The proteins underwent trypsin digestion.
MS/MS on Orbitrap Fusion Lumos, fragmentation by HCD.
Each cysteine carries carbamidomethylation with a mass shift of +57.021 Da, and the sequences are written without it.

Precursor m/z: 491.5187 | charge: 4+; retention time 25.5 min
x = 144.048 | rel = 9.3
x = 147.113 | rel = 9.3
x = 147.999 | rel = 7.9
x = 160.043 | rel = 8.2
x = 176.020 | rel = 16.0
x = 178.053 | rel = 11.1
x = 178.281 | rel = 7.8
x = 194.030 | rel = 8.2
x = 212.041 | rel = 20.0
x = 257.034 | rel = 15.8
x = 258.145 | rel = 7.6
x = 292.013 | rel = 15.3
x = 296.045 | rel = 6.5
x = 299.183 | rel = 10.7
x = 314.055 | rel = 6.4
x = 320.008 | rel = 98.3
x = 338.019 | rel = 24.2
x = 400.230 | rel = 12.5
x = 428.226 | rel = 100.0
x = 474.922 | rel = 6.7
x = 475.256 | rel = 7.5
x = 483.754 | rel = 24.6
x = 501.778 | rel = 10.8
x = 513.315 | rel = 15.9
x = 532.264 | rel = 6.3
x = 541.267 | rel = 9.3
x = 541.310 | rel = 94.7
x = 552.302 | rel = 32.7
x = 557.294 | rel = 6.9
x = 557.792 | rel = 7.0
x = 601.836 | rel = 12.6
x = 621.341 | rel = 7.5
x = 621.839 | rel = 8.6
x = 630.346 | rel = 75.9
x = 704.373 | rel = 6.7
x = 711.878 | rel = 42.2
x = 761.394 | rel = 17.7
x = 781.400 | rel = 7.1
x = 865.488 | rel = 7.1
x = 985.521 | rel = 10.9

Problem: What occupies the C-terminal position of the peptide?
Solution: Lysine, symbol K.

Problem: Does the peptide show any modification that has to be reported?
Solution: Modifications to report: none.

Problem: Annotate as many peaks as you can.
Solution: b4 (428.226) | b5 (541.310) | y11²⁺ (630.346) | y12²⁺ (711.878) | y9²⁺ (552.302) | b7 (761.394) | a5 (513.315) | y10²⁺ (601.836) | a4 (400.230) | y8-NH3 (985.521) | y8²⁺ (501.778) | b3 (299.183) | y1 (147.113) | y11-NH3²⁺ (621.839) | y2-NH3 (258.145) | y11-H2O²⁺ (621.341) | y12³⁺ 13C (475.256) | y7 (865.488) | b6 (704.373) | y12³⁺ (474.922)

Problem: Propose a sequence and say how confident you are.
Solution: RAAEIYGVTHTRGIYQK
ID confidence: 0.99

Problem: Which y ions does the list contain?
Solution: y1, y7, y8, y9, y10, y11 and y12.

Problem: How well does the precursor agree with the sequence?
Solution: Error +1.1 ppm vs. calculated m/z 491.5182.